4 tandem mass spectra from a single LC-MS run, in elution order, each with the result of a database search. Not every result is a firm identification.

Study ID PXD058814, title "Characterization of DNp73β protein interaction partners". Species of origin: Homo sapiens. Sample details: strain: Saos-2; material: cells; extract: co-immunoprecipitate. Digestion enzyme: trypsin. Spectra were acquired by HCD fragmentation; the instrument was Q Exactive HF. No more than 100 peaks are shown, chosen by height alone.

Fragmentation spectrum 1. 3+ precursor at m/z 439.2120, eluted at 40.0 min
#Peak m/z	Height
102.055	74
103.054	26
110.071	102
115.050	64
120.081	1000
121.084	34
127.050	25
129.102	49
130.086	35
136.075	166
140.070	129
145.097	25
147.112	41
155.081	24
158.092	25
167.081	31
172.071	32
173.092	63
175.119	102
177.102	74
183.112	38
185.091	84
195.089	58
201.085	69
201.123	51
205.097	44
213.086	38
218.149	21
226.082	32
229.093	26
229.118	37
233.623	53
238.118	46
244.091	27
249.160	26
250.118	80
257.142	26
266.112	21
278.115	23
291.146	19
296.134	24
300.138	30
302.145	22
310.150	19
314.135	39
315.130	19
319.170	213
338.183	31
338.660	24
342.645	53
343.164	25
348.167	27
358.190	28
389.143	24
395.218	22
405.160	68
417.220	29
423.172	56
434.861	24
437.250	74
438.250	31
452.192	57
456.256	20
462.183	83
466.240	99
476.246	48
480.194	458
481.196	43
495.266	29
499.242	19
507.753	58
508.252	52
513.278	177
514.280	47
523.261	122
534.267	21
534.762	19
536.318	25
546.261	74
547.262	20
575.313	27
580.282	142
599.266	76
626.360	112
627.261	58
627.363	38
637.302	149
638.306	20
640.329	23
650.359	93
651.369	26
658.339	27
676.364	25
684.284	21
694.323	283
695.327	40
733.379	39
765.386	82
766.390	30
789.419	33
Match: GGNFSGRGGFGGSR picked at isotope +3
Posterior probability: 0.90
Could also be: GGNFSGRGGGFGSR picked at isotope +3, probability 0.05
Two adjacent residues could be the other way round.
Cleavages seen: 7 of 13; Order not fixed by the main ion series: F4-R7, F10-G11, G12-S13
Assignments, taking the likeliest candidate:
115.05	b2
120.08	F immonium
121.08	F immonium iso1
158.09	y1-NH3
175.12	y1
229.09	b3
302.15	y3-NH3
310.15	y7-H2O^2+
319.17	y3
338.66	b7^2+
523.26	y5
580.28	y6
637.30	y7
638.31	y7 iso1

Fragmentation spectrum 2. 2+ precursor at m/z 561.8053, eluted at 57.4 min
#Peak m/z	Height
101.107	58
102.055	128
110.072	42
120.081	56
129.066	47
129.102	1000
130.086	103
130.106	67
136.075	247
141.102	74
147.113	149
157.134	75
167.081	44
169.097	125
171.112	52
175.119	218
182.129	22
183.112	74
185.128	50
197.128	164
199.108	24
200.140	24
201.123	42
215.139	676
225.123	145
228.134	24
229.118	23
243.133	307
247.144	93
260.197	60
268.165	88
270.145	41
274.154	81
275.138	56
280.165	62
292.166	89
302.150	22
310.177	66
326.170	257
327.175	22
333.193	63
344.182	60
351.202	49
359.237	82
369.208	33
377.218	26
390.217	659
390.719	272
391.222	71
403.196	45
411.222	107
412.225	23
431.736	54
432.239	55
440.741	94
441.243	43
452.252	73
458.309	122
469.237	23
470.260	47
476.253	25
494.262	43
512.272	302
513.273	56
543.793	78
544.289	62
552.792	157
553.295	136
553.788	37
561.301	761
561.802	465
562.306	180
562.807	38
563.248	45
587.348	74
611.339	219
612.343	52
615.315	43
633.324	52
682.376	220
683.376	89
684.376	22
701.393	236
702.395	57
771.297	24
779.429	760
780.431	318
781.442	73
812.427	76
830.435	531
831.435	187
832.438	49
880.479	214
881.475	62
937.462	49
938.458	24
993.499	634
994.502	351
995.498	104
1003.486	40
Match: ELTPAVTTYK
Posterior probability: 0.99
Cleavages seen: 8 of 9; Order not fixed by the main ion series: E1-L2
Assignments:
101.11	K immonium
102.06	a1
129.10	y1-H2O
130.09	y1-NH3
130.11	y1-H2O iso1
136.08	Y immonium
141.10	internal PA-CO
147.11	y1
169.10	internal PA
171.11	internal AV
183.11	internal VT-H2O
199.11	internal TP
201.12	internal VT
215.14	a2
225.12	b2-H2O
243.13	b2
268.17	internal PAV
270.15	internal TPA
292.17	y2-H2O
310.18	y2
326.17	b3-H2O
327.18	b3-H2O iso1
344.18	b3
390.22	y7^2+
390.72	y7^2+ iso1
391.22	y7^2+ iso2
411.22	y3
412.23	y3 iso1
431.74	y8-H2O^2+
432.24	y8-H2O^2+ iso1
440.74	y8^2+
441.24	y8^2+ iso1
470.26	internal PAVTT
494.26	b5-H2O
512.27	b5
513.27	b5 iso1
561.80	prec^2+
562.31	prec^2+ iso1
562.81	prec^2+ iso2
611.34	b6
612.34	b6 iso1
633.32	internal PAVTTY
682.38	y6
683.38	y6 iso1
684.38	y6 iso2
779.43	y7
780.43	y7 iso1
880.48	y8
881.48	y8 iso1

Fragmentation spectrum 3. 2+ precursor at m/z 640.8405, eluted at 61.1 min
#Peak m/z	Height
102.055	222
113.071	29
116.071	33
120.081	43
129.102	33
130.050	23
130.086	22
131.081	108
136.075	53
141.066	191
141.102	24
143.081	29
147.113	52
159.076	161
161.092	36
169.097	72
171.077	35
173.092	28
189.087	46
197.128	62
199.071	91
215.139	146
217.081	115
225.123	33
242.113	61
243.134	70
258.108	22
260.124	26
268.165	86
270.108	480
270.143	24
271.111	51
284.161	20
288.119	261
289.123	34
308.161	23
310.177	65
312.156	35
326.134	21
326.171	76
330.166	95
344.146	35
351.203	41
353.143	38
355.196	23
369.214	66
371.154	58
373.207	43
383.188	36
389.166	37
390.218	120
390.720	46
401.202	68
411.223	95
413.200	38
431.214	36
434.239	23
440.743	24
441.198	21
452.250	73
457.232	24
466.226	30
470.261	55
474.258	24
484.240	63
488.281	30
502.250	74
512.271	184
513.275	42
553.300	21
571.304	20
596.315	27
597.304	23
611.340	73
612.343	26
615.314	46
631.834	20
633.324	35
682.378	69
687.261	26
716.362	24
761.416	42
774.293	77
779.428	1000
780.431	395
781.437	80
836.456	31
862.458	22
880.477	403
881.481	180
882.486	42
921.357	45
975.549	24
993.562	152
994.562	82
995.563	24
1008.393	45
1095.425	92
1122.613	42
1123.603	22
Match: ASELTPAVTTYK
Posterior probability: 0.99
Cleavages seen: 10 of 11; Order not fixed by the main ion series: A1-S2
Assignments:
102.06	E immonium
129.10	y1-H2O
130.09	y1-NH3
131.08	a2
136.08	Y immonium
141.07	b2-H2O
141.10	internal PA-CO
147.11	y1
159.08	b2
169.10	internal PA
189.09	internal SE-CO
197.13	internal LT-H2O
199.07	internal SE-H2O
215.14	internal LT
217.08	internal SE
225.12	internal EL-H2O
243.13	internal EL
260.12	a3
268.17	internal PAV
270.11	b3-H2O
270.14	internal TPA
271.11	b3-H2O iso1
288.12	b3
289.12	b3 iso1
310.18	y2
312.16	internal SEL-H2O
330.17	internal SEL
369.21	internal TPAV
373.21	a4
383.19	b4-H2O
390.22	y7^2+
390.72	y7^2+ iso1
401.20	b4
411.22	y3
431.21	internal SELT
440.74	y8^2+
470.26	internal PAVTT
474.26	a5
484.24	b5-H2O
488.28	y9-H2O^2+
502.25	b5
512.27	y4
513.28	y4 iso1
596.32	y11-H2O^2+
611.34	y5
612.34	y5 iso1
631.83	prec-H2O^2+
633.32	internal PAVTTY
682.38	y6
761.42	y7-H2O
779.43	y7
780.43	y7 iso1
781.44	y7 iso2
862.46	y8-H2O
880.48	y8
881.48	y8 iso1
882.49	y8 iso2
975.55	y9-H2O
993.56	y9
994.56	y9 iso1
995.56	y9 iso2
1122.61	y10

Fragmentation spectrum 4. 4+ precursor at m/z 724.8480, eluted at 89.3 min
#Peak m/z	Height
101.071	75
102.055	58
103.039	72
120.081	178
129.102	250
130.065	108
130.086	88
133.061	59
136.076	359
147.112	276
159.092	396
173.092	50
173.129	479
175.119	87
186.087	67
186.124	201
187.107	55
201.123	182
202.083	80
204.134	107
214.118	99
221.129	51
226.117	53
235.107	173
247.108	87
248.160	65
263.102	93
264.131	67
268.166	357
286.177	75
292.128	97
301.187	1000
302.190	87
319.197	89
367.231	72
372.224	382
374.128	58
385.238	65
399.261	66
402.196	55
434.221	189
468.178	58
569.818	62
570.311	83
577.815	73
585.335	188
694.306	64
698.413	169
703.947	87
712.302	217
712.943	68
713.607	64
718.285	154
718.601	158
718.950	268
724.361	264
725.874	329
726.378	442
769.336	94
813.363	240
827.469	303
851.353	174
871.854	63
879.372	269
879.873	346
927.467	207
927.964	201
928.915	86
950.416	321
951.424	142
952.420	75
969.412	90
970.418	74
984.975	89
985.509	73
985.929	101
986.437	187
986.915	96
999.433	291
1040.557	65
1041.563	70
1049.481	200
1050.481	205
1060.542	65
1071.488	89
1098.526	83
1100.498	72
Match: NHKEEMSQLTGQN[+0.9840]SGDVNVEINVAPGK
Posterior probability: 0.45
Could also be: N[+0.9840]HKEEMSQLTGQNSGDVNVEINVAPGK, probability 0.25; NHKEEMSQLTGQ[+0.9840]NSGDVNVEINVAPGK, probability 0.10; NHKEEMSQ[+0.9840]LTGQNSGDVNVEINVAPGK, probability 0.10
The site of the modification is ambiguous.
Assignments, taking the likeliest candidate:
101.07	Q immonium
102.06	E immonium
129.10	y1-H2O
130.09	y1-NH3
147.11	y1
186.12	y2-H2O
187.11	y2-NH3
204.13	y2
226.12	internal APG
268.17	internal VAP
301.19	y3
302.19	y3 iso1
372.22	y4
585.34	y6
698.41	y7
769.34	b6
813.36	b15-NH3^2+
827.47	y8
879.37	b16^2+
879.87	b16^2+ iso1
928.92	b17^2+
985.93	b18^2+
986.44	b18^2+ iso1
1040.56	y10
1041.56	y10 iso1